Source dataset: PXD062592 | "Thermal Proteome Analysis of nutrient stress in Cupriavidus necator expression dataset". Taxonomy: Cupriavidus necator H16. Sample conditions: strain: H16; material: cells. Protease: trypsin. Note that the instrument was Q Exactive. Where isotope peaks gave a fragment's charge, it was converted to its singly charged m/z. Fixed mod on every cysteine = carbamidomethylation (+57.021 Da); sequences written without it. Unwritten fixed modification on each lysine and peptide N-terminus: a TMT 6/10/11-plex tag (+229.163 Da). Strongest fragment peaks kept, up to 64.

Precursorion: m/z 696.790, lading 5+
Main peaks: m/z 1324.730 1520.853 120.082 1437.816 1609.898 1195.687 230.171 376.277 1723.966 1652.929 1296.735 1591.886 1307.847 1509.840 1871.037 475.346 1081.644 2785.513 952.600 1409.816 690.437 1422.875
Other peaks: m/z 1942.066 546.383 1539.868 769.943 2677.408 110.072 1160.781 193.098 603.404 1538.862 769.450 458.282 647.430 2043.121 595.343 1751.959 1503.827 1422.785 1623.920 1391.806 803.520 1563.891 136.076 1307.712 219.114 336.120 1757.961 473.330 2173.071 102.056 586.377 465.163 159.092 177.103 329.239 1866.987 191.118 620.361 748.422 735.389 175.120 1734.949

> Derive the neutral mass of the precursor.
M = (m/z − 1.00728) × 5 = 3478.914 Da.

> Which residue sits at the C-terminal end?
Lysine, written K.

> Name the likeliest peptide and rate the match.
VEHKENELTAFADDDFKLSQVK [99%]

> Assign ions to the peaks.
102.056 imm. E, 110.072 imm. H, 120.082 imm. F, 191.118 internal AF-CO, 219.114 internal AF, 230.171 whole tag, 329.239 b1, 376.277 y1, 458.282 b2, 475.346 y2, 586.377 y3-NH3, 595.343 b3, 603.404 y3, 620.361 internal DFK, 690.437 y4, 735.389 internal DDFK, 769.450 y9^2, 803.520 y5, 952.600 b4, 1081.644 b5, 1160.781 y6, 1195.687 b6, 1296.735 a7, 1307.712 b7-NH3, 1307.847 y7, 1324.730 b7, 1409.816 a8, 1422.875 y8, 1437.816 b8, 1520.853 b9-H2O, 1538.862 b9, 1539.868 b9 iso1, 1591.886 b10-H2O, 1609.898 b10, 1652.929 y10, 1723.966 y11, 1871.037 y12, 1942.066 y13, 2043.121 y14, 2173.071 b15, 2677.408 b17

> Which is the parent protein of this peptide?
Nucleotide-binding protein H16_A3060 (H16_A3060, Q0K786), residues 39 to 60.